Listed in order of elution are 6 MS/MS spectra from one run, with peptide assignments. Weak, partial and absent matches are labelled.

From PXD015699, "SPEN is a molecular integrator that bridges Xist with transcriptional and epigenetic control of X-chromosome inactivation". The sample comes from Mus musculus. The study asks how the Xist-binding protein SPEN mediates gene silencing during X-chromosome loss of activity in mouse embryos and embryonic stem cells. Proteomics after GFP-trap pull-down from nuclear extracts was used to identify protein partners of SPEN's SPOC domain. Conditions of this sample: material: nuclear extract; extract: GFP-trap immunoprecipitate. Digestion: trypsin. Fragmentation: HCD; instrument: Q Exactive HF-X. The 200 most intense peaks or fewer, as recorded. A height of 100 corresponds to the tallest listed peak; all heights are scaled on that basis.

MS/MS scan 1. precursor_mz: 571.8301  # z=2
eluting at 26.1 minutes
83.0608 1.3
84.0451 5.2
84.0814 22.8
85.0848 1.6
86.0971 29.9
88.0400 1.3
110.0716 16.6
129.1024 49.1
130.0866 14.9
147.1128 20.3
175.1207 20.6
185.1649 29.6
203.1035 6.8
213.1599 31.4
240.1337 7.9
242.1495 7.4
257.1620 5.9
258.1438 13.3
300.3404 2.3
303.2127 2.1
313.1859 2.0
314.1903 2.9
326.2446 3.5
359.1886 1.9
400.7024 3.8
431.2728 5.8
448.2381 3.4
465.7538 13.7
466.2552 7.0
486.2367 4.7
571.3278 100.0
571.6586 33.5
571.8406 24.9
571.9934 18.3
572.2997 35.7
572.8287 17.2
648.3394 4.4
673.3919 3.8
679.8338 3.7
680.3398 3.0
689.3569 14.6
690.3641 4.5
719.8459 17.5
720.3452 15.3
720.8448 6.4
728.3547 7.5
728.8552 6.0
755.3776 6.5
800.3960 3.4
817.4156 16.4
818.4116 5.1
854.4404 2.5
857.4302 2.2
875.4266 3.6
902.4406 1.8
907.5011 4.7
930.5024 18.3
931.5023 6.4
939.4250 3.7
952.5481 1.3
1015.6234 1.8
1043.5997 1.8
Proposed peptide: VLLQEEGARK (prob. 0.99)
Calculated monoisotopic mass: 1141.6455 Da | Explained intensity: 43% | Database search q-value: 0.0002 | Protein's organism: Mus musculus | Measured neutral mass: 1141.646 Da
Explained peaks: immonium E-H2O (84.0451); immonium K-NH3 (84.0814); immonium K-NH3 M+1 (85.0848); immonium L/I (86.0971); y1-H2O (129.1024); y1-NH3 (130.0866); y1 (147.1128); a2 (185.1649); b2 (213.1599); int(LQ) (242.1495); y2 (303.2127); b3 (326.2446); y7-NH3(2+) (400.7024); y4 (431.2728); y8(2+) (465.7538); y8(2+) M+1 (466.2552); y6 (689.3569); y6 M+1 (690.3641); y7-NH3 (800.3960); y7 (817.4156); y7 M+1 (818.4116); y8 (930.5024); y8 M+1 (931.5023)

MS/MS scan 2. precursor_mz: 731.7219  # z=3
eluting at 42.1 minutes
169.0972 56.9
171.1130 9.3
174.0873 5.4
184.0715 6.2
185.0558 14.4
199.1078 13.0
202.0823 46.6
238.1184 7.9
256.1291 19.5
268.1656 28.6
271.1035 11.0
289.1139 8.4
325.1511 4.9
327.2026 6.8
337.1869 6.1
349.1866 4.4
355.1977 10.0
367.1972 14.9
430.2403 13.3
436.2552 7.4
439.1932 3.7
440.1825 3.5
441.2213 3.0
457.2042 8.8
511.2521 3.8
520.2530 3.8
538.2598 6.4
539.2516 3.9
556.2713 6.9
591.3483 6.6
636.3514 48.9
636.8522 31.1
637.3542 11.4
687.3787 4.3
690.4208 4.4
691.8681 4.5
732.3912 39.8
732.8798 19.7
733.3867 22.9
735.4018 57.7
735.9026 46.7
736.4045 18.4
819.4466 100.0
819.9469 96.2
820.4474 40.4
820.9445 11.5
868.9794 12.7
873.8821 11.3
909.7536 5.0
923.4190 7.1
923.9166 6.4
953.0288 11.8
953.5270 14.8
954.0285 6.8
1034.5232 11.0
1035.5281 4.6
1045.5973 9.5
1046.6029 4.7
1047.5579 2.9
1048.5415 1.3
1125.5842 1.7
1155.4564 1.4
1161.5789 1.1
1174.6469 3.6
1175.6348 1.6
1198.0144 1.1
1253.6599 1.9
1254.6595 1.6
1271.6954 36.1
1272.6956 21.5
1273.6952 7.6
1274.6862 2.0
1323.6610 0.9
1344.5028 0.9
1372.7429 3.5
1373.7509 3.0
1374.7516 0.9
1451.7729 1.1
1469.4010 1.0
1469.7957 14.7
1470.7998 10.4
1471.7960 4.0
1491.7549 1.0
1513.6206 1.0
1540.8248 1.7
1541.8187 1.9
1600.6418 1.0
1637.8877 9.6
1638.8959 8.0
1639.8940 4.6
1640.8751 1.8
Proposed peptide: NSSPAVPAPTPEGVQAVNTTKK (prob. 0.99)
Calculated monoisotopic mass: 2192.1437 Da | Explained intensity: 83% | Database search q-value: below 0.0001 | Protein's organism: Mus musculus | Measured neutral mass: 2192.144 Da
Explained peaks: int(PA) (169.0972); int(AV) (171.1130); a2 (174.0873); b2-H2O (184.0715); b2-NH3 (185.0558); int(PT) (199.1078); b2 (202.0823); int(SPA-H2O) (238.1184); int(SPA) (256.1291); int(PAV) (268.1656); b3-H2O (271.1035); b3 (289.1139); int(SPAV) (355.1977); int(PAPT) (367.1972); y8-H2O(2+) (436.2552); b5-H2O (439.1932); b5-NH3 (440.1825); b5 (457.2042); int(PEGVQ) (511.2521); b6-H2O (538.2598); b6-NH3 (539.2516); b6 (556.2713); y5 (591.3483); y12(2+) (636.3514); y12(2+) M+1 (636.8522); y12(2+) M+2 (637.3542); y6 (690.4208); y14(2+) (735.4018); y14(2+) M+1 (735.9026); y14(2+) M+2 (736.4045); y16(2+) (819.4466); y16(2+) M+1 (819.9469); y16(2+) M+2 (820.4474); y16(2+) M+3 (820.9445); y17(2+) (868.9794); y19(2+) (953.0288); y19(2+) M+1 (953.5270); y19(2+) M+2 (954.0285); y10 (1045.5973); y10 M+1 (1046.6029); y11 (1174.6469); y12 (1271.6954); y12 M+1 (1272.6956); y12 M+2 (1273.6952); y13 (1372.7429); y13 M+1 (1373.7509); y13 M+2 (1374.7516); y14-H2O (1451.7729); y14 (1469.7957); y14 M+1 (1470.7998); y14 M+2 (1471.7960); y15 (1540.8248); y15 M+1 (1541.8187); y16 (1637.8877); y16 M+1 (1638.8959); y16 M+2 (1639.8940)

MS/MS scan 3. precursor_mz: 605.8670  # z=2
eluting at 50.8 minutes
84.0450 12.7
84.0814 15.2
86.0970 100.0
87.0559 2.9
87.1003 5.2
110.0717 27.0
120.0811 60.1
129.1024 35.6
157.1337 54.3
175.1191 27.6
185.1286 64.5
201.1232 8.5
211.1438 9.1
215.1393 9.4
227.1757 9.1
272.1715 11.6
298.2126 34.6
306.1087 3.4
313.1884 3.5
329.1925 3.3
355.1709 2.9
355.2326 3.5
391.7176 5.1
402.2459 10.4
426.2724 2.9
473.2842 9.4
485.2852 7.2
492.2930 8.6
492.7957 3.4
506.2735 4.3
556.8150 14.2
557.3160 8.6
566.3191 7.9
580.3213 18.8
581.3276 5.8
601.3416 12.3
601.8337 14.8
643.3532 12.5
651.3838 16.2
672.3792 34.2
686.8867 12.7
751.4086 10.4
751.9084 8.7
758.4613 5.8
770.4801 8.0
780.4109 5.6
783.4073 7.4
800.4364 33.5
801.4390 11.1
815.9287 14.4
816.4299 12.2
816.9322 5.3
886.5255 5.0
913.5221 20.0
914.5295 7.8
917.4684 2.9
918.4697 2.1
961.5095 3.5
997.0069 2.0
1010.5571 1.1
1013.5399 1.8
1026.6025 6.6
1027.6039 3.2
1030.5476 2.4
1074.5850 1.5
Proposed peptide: ALLLQAQAGAVR (prob. 0.99)
Calculated monoisotopic mass: 1209.7194 Da | Explained intensity: 53% | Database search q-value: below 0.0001 | Protein's organism: Mus musculus | Measured neutral mass: 1209.719 Da
Explained peaks: immonium Q-NH3 (84.0450); immonium L/I (86.0970); immonium L/I M+1 (87.1003); a2 (157.1337); y1 (175.1191); b2 (185.1286); int(LL) (227.1757); b3 (298.2126); int(LQA) (313.1884); int(LLQ) (355.2326); y4 (402.2459); int(LLQA) (426.2724); y5 (473.2842); y6 (601.3416); y7 (672.3792); y8-NH3 (783.4073); y8 (800.4364); y8 M+1 (801.4390); y9 (913.5221); y9 M+1 (914.5295); y10 (1026.6025); y10 M+1 (1027.6039)

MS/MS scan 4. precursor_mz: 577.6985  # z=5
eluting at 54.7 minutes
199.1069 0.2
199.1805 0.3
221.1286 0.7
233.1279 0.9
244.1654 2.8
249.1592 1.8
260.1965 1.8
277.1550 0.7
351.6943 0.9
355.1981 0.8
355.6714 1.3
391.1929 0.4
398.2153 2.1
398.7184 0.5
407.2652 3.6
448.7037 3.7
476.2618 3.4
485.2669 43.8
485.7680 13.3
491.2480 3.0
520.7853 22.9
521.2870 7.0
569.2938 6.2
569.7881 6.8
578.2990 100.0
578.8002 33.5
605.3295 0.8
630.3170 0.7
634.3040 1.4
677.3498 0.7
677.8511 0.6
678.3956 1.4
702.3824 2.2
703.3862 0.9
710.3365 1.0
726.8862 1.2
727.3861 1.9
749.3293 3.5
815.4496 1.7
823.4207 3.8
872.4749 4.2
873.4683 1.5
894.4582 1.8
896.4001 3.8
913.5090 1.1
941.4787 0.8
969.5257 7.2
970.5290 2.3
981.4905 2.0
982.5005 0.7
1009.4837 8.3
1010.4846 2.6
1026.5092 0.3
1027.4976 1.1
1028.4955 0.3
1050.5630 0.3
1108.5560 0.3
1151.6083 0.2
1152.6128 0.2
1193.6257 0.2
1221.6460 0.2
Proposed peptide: DAFTTNSTLKPNVHHLATFSPYPTPK (prob. 0.60)
Measured neutral mass: 2883.456 Da
Explained peaks: y2 (244.1654); y6(2+) (351.6943); y5 (605.3295); y6 (702.3824); y6 M+1 (703.3862); b15-H2O(2+) (823.4207); y16-H2O(2+) (894.4582); y10 (1108.5560); y11 (1221.6460)

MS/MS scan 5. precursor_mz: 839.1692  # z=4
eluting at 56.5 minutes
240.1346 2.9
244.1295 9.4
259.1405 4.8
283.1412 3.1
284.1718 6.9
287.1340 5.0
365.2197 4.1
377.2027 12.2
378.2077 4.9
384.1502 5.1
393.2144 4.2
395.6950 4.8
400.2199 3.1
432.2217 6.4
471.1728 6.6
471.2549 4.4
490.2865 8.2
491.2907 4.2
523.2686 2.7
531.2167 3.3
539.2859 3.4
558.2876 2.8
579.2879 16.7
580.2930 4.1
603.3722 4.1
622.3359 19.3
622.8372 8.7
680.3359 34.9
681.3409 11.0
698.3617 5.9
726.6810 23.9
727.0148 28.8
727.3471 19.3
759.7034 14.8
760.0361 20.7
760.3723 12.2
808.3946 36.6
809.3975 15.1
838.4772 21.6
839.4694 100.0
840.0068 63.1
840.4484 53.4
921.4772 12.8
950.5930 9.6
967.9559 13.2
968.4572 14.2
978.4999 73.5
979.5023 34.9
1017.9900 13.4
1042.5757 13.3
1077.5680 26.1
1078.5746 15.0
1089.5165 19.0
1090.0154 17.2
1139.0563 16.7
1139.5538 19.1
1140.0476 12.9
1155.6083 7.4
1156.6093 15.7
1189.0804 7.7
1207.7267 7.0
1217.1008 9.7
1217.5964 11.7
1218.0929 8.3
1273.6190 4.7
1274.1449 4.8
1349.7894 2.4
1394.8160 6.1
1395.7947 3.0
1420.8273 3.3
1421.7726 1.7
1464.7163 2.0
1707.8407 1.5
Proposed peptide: KDPQGLGLHFYKHGEPEEDVVGLQTFQER (prob. 0.90)
Calculated monoisotopic mass: 3352.6477 Da | Explained intensity: 54% | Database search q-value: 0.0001 | Protein's organism: Mus musculus | Measured neutral mass: 3352.648 Da
Explained peaks: b2 (244.1295); int(PQG) (283.1412); y2-NH3 (287.1340); y6-H2O(2+) (395.6950); int(GLQT) (400.2199); y3 (432.2217); int(PEED) (471.1728); y9(2+) (539.2859); y4 (579.2879); y4 M+1 (580.2930); y5 (680.3359); y5 M+1 (681.3409); b19(3+) (726.6810); b19(3+) M+1 (727.0148); b19(3+) M+2 (727.3471); b20(3+) (759.7034); b20(3+) M+1 (760.0361); b20(3+) M+2 (760.3723); y6 (808.3946); y6 M+1 (809.3975); y7 (921.4772); y8 (978.4999); y8 M+1 (979.5023); y9 (1077.5680); y9 M+1 (1078.5746); b19(2+) (1089.5165); b19(2+) M+1 (1090.0154); b20(2+) (1139.0563); b20(2+) M+1 (1139.5538); b20(2+) M+2 (1140.0476); b22(2+) (1217.1008); b22(2+) M+1 (1217.5964); b22(2+) M+2 (1218.0929)

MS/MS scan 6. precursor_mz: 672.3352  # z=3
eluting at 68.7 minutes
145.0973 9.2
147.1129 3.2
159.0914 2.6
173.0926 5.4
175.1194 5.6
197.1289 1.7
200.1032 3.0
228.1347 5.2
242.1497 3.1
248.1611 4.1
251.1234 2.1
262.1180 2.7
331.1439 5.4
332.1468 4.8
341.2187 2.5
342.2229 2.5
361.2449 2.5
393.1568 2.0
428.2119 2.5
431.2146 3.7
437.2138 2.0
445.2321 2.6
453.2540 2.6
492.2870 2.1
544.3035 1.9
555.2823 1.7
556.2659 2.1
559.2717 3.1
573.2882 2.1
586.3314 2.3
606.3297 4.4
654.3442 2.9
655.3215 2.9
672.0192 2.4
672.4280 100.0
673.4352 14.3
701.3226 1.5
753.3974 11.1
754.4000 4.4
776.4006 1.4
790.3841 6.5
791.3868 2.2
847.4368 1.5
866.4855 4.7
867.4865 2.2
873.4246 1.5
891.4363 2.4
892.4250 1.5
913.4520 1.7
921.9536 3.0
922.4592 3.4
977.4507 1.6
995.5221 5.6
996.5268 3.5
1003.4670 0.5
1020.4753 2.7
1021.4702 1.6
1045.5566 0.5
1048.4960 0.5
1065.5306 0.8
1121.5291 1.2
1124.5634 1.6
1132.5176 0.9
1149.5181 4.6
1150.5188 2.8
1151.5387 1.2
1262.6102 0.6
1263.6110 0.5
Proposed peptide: TAYRSPNTEEIFNMLTK (prob. 0.99)
Calculated monoisotopic mass: 2013.9830 Da | Explained intensity: 35% | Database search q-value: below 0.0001 | Measured neutral mass: 2013.984 Da
Explained peaks: a2 (145.0973); y1 (147.1129); b2 (173.0926); y2 (248.1611); int(FN) (262.1180); y3 (361.2449); int(FNM) (393.1568); b8-H2O(2+) (437.2138); y4 (492.2870); y5 (606.3297); y6 (753.3974); y6 M+1 (754.4000); b7 (790.3841); b7 M+1 (791.3868); y7 (866.4855); y7 M+1 (867.4865); b8-H2O (873.4246); b8 (891.4363); y15-NH3(2+) (913.4520); y15(2+) (921.9536); y15(2+) M+1 (922.4592); y8 (995.5221); y8 M+1 (996.5268); b9 (1020.4753); b9 M+1 (1021.4702); a10 (1121.5291); y9 (1124.5634); b10 (1149.5181); b10 M+1 (1150.5188); b11 (1262.6102); b11 M+1 (1263.6110)